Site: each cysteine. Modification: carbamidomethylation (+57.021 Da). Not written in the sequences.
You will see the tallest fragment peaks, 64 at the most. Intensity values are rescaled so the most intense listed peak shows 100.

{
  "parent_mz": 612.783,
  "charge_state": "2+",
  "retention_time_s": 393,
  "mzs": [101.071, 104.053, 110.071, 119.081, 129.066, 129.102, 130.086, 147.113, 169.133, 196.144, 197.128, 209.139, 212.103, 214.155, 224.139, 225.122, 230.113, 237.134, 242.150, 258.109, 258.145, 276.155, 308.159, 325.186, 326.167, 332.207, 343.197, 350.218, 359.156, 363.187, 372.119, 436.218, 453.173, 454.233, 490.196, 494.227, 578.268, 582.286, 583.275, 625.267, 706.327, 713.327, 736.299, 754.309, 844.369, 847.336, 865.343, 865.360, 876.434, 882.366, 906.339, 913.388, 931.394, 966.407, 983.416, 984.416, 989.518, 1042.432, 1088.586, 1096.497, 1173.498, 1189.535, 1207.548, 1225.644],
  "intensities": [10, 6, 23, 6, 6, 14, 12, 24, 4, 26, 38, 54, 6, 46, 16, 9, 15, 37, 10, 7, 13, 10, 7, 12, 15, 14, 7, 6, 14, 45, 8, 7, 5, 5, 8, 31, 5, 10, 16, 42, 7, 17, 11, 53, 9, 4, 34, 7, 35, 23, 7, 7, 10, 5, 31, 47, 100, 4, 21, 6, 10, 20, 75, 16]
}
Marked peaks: {"y1": 147.113, "y2": 276.155, "y4": 494.227, "y5": 625.267, "y6": 754.309, "y7": 882.366, "y8": 983.416, "y9": 1096.497, "b2": 242.150, "b3": 343.197, "y1-H2O": 129.102, "y1-NH3": 130.086, "y2-H2O": 258.145, "y6-H2O": 736.299, "y7-NH3": 865.343, "b2-H2O": 224.139, "b2-NH3": 225.122, "b3-H2O": 325.186, "b3-NH3": 326.167, "b4-NH3": 454.233, "b5-H2O": 582.286, "b5-NH3": 583.275, "b6-H2O": 713.327, "b8-H2O": 931.394, "a1": 101.071, "a2": 214.155, "int(TQE)": 359.156, "int(TQEM)": 490.196, "immonium M": 104.053}
Top hit: QLTQEMM[Oxidation]AEK 0.99
Modifications: oxidation on M7; Calculated monoisotopic mass: 1223.5526 Da; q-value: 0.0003

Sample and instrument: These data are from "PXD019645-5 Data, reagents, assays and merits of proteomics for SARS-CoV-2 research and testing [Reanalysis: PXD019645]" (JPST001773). Digestion was done with trypsin. MS/MS acquired on Orbitrap Fusion Lumos.